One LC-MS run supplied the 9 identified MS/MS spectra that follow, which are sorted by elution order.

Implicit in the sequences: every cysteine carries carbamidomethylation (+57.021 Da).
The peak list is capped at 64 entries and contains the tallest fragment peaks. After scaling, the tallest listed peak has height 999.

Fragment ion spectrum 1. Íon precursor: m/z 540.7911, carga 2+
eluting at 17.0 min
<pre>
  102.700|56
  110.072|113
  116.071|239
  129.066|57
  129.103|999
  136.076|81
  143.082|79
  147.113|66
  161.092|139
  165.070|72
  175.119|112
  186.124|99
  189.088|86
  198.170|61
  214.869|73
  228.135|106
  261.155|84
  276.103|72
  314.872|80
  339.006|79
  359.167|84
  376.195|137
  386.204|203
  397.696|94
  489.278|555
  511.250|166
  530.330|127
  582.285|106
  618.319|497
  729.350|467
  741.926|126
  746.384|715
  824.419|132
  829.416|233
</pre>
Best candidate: AGKEIASYNK
Confidence: 90%
Modifications: none | Share of listed intensity explained: 30% | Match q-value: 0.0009 | Order not shown by the fragments: A1-G2, S7-Y8
Peak assignments: 129.066 b2; 129.103 y1-H2O; 136.076 Y immonium; 147.113 y1; 261.155 y2; 386.204 b4; 511.250 y4; 582.285 y5; 824.419 y7

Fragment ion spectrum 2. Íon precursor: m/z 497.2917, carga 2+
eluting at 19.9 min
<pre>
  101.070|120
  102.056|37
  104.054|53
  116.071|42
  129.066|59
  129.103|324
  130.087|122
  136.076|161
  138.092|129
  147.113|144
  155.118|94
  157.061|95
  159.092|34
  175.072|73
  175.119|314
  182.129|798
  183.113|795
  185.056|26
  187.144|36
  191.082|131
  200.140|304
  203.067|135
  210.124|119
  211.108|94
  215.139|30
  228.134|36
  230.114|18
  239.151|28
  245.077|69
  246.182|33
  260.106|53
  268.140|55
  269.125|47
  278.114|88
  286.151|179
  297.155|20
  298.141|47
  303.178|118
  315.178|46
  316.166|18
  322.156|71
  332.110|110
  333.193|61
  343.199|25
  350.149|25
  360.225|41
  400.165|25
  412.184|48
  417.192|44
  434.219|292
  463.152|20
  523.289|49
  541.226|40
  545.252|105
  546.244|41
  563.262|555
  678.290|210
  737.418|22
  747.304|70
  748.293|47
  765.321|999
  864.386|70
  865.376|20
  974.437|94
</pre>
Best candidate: KQTIYNVK
Confidence: 90%
Modifications: none | Share of listed intensity explained: 13% | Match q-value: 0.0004 | Order not shown by the fragments: K1-Q2, T3-I4
Peak assignments: 101.070 Q immonium; 129.103 y1-H2O; 130.087 y1-NH3; 136.076 Y immonium; 147.113 y1; 239.151 b2-H2O; 246.182 y2; 343.199 y3-NH3; 360.225 y3; 523.289 y4; 737.418 y6
Further peaks fit a co-eluting peptide: QVSDEMQR (2+, m/z 496.73): 175.119 y1; 228.134 b2; 303.178 y2; 434.219 y3; 563.262 y4; 678.290 y5; 765.321 y6; 864.386 y7

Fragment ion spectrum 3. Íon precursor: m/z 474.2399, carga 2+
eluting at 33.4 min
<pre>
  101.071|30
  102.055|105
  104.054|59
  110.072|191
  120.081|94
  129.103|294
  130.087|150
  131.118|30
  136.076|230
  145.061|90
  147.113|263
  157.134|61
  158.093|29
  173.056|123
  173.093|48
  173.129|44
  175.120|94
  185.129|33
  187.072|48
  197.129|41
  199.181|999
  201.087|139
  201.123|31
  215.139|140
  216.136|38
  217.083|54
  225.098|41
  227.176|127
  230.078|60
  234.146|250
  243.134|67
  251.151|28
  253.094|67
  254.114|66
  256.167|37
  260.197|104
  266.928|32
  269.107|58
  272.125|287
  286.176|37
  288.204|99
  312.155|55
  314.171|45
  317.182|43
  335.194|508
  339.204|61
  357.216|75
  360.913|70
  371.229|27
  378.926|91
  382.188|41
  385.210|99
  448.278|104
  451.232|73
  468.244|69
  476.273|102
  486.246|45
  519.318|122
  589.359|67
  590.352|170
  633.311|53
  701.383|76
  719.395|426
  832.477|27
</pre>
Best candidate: DGGELSEIK
Confidence: 99%
Modifications: none | Share of listed intensity explained: 20% | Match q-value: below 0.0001 | Order not shown by the fragments: D1-G2, S6-E7
Peak assignments: 102.055 E immonium; 129.103 y1-H2O; 130.087 y1-NH3; 145.061 a2; 147.113 y1; 173.056 b2; 230.078 b3; 260.197 y2; 286.176 y5-H2O 2+; 371.229 y3-H2O; 476.273 y4; 589.359 y5
Further peaks fit a co-eluting peptide: LIEAAITSK (2+, m/z 473.29): 227.176 b2; 234.146 y2; 335.194 y3; 448.278 y4; 519.318 y5; 590.352 y6; 719.395 y7; 832.477 y8

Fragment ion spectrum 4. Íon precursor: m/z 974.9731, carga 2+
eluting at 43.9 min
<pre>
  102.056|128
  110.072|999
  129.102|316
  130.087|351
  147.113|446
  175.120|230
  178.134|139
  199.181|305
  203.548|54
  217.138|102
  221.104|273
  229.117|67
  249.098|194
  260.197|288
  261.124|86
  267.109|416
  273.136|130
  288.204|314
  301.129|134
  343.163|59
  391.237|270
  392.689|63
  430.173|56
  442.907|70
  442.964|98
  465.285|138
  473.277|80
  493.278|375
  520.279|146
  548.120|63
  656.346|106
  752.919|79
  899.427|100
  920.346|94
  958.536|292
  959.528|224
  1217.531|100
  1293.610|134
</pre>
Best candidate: LLEHYGADSTENVEMIK
Confidence: 90%
Modifications: none | Share of listed intensity explained: 69% | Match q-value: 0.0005 | Order not shown by the fragments: L1-H4, G6-D8, S9-V13
Peak assignments: 102.056 E immonium; 110.072 H immonium; 129.102 y1-H2O; 130.087 y1-NH3; 147.113 y1; 199.181 a2; 229.117 VE internal; 249.098 EH-H2O internal; 260.197 y2; 267.109 EH internal; 273.136 HY-CO internal; 301.129 HY internal; 343.163 ENV internal; 391.237 y3; 430.173 EHY internal; 465.285 a4; 493.278 b4; 520.279 y4; 656.346 b5; 899.427 b8; 1293.610 y12

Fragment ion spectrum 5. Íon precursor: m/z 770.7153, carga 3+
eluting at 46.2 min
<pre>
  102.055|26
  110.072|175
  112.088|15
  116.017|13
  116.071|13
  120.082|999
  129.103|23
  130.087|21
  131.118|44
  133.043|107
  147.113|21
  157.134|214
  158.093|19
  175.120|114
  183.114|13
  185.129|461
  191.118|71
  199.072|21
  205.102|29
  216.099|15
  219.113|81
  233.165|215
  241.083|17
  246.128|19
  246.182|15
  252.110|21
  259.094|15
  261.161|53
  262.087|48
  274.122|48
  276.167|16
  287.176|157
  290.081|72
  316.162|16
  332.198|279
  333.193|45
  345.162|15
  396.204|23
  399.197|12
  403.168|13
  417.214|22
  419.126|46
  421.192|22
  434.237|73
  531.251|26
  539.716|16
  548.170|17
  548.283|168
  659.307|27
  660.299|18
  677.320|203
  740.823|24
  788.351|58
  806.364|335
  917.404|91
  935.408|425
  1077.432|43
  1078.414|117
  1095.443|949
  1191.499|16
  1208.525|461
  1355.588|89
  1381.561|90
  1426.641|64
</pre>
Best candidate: HNM(+15.99)ILGHESCGEVVEVGSLVK
Confidence: 90%
Modifications: oxidation on M3 | Share of listed intensity explained: 7% | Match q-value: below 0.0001 | Order not shown by the fragments: H1-N2, M3-E12, V14-L19
Peak assignments: 102.055 E immonium; 110.072 H immonium; 129.103 y1-H2O; 130.087 y1-NH3; 133.043 C(cam) immonium; 147.113 y1; 246.182 y2; 252.110 b2; 740.823 b13 2+; 1381.561 b12
Further peaks fit a co-eluting peptide: IAFLCEEENTGTR (2+, m/z 770.36): 175.120 y1; 185.129 b2; 276.167 y2; 332.198 b3; 434.237 y4; 548.283 y5; 677.320 y6; 806.364 y7; 935.408 y8; 1095.443 y9; 1208.525 y10; 1355.588 y11

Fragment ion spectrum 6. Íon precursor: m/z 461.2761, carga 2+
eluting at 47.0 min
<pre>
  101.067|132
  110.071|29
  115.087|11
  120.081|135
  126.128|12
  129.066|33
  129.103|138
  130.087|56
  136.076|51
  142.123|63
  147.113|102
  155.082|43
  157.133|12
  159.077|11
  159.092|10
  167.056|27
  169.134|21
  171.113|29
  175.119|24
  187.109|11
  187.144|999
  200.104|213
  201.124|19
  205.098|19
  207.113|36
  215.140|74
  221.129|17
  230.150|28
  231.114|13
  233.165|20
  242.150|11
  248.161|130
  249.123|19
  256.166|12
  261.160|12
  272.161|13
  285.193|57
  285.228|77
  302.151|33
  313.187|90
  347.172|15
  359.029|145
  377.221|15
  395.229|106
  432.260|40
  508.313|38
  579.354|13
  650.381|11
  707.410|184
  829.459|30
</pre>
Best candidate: TLGAALFTK
Confidence: 99%
Modifications: none | Share of listed intensity explained: 73% | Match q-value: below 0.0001 | Order not shown by the fragments: T1-L2
Peak assignments: 120.081 F immonium; 129.066 GA internal; 129.103 y1-H2O; 130.087 y1-NH3; 147.113 y1; 171.113 LG internal; 187.144 a2; 200.104 GAA internal; 215.140 b2; 221.129 FT-CO internal; 230.150 y2-H2O; 231.114 FT-H2O internal; 233.165 LF-CO internal; 242.150 LGA internal; 248.161 y2; 249.123 FT internal; 256.166 AAL internal; 261.160 LF internal; 272.161 b3; 313.187 LGAA internal; 377.221 y3-H2O; 395.229 y3; 508.313 y4; 579.354 y5; 707.410 y7

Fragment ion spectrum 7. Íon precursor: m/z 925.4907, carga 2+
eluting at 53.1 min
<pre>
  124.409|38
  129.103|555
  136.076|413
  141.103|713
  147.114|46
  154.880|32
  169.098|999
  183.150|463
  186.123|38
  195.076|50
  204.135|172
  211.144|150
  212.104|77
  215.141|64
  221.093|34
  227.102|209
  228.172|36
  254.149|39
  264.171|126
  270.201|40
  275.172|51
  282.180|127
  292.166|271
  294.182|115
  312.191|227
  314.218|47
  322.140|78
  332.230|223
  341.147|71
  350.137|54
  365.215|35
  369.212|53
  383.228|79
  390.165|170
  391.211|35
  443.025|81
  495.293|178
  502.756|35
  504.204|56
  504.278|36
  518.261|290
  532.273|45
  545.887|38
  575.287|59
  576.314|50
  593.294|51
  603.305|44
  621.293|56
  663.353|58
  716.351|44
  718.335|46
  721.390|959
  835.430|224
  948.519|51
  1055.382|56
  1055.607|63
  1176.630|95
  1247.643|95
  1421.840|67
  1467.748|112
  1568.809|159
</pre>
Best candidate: APITGYADLLNPEYKGK
Confidence: 99%
Modifications: none | Share of listed intensity explained: 86% | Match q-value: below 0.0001 | Order not shown by the fragments: A1-P2, G5-A7, D8-L9, P12-E13
Peak assignments: 129.103 y1-H2O; 136.076 Y immonium; 141.103 a2; 147.114 y1; 169.098 b2; 183.150 PI-CO internal; 186.123 y2-H2O; 204.135 y2; 211.144 PI internal; 212.104 NP internal; 215.141 IT internal; 221.093 GY internal; 227.102 PE internal; 264.171 b3-H2O; 282.180 b3; 292.166 YK internal; 294.182 PIT-H2O internal; 312.191 PIT internal; 314.218 y3-H2O; 322.140 TGY internal; 332.230 y3; 341.147 NPE internal; 350.137 YAD internal; 365.215 b4-H2O; 369.212 PITG internal; 383.228 b4; 390.165 PEY internal; 495.293 y4; 518.261 PEYK internal; 575.287 PEYKG internal; 721.390 y6; 835.430 y7; 948.519 y8; 1176.630 y10; 1467.748 y13; 1568.809 y14

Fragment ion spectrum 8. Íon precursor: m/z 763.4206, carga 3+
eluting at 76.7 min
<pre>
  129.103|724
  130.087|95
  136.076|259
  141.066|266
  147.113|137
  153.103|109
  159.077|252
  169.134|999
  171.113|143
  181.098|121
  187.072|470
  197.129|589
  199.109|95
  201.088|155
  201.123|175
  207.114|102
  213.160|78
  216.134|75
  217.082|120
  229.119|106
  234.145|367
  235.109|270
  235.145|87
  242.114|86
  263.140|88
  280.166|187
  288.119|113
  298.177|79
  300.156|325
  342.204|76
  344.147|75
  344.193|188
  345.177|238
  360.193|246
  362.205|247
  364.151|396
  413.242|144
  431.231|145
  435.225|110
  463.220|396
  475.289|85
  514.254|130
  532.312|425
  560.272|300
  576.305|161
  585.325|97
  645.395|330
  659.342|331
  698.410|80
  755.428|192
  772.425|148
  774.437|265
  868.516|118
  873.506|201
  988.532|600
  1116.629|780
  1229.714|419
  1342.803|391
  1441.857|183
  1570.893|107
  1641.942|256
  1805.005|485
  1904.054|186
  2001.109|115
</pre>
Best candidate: ADTPVYAEVIIKDVELGIQSK
Confidence: 99%
Modifications: none | Share of listed intensity explained: 88% | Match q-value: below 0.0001 | Order not shown by the fragments: A1-D2, P4-V5
Peak assignments: 129.103 y1-H2O; 130.087 y1-NH3; 136.076 Y immonium; 147.113 y1; 159.077 a2; 169.134 PV-CO internal; 171.113 LG internal; 181.098 TP-H2O internal; 187.072 b2; 197.129 PV internal; 199.109 TP internal; 201.088 AE internal; 201.123 EV-CO internal; 207.114 YA-CO internal; 213.160 VI internal; 216.134 y2-H2O; 217.082 DT internal; 229.119 EV internal; 234.145 y2; 235.109 YA internal; 235.145 VY-CO internal; 263.140 VY internal; 280.166 TPV-H2O internal; 288.119 b3; 298.177 TPV internal; 300.156 AEV internal; 342.204 EVI internal; 344.147 DVE internal; 344.193 y3-H2O; 345.177 y3-NH3; 360.193 PVY internal; 362.205 y3; 364.151 YAE internal; 413.242 AEVI internal; 431.231 PVYA internal; 463.220 VYAE internal; 475.289 y4; 532.312 y5; 560.272 PVYAE internal; 645.395 y6; 659.342 PVYAEV internal; 774.437 y7; 873.506 y8; 988.532 y9; 1116.629 y10; 1229.714 y11; 1342.803 y12; 1441.857 y13; 1570.893 y14; 1641.942 y15; 1805.005 y16

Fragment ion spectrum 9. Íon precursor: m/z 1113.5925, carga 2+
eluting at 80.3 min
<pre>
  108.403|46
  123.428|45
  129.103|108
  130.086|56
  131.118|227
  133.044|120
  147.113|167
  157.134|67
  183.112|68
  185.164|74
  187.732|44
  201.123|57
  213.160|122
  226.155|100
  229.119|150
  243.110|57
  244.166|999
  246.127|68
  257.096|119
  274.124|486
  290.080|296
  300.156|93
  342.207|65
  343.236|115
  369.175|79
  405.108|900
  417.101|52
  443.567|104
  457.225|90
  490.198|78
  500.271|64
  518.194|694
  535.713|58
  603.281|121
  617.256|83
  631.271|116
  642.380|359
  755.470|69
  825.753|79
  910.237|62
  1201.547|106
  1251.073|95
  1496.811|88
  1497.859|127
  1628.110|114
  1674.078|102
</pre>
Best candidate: LCEDLVGNAIDASIIGEIVPK
Confidence: 90%
Modifications: only the fixed ones | Share of listed intensity explained: 75% | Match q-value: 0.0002 | Order not shown by the fragments: L1-C2, E3-D4, G7-I14, G16-I18
Peak assignments: 129.103 y1-H2O; 130.086 y1-NH3; 133.044 C(cam) immonium; 147.113 y1; 183.112 SI-H2O internal; 185.164 LV-CO internal; 201.123 SI internal; 213.160 LV internal; 226.155 y2-H2O; 229.119 DL internal; 243.110 GNA internal; 244.166 y2; 246.127 a2; 274.124 b2; 290.080 CE internal; 300.156 AID internal; 343.236 y3; 405.108 CED internal; 490.198 a4; 518.194 b4; 603.281 a5; 631.271 b5; 642.380 y6; 755.470 y7; 1496.811 y15

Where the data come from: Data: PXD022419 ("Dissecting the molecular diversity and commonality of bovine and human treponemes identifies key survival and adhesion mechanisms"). Experimental condition: material: cell pellet. Digestion protease: trypsin. Analysis was carried out on Q Exactive.